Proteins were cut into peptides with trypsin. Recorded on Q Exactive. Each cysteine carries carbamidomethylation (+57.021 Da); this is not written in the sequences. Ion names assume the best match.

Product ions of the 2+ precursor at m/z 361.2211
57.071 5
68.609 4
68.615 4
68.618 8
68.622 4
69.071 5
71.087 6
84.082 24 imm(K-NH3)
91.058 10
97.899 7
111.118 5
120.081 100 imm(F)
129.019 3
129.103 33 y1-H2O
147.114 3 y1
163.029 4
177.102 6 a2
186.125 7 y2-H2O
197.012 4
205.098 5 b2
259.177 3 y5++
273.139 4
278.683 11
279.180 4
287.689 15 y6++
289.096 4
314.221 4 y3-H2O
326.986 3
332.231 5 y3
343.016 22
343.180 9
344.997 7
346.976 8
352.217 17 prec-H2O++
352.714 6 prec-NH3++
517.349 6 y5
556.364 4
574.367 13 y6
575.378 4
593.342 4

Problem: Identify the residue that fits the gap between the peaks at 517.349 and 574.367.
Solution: A residue mass of 57.021, that of glycine (G), matches the observed gap of 57.018.

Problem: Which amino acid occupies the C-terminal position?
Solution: Lysine (K).

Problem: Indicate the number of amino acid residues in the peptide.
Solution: The peptide has 7 residues.

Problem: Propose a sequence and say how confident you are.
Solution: FGGKKGK [very likely]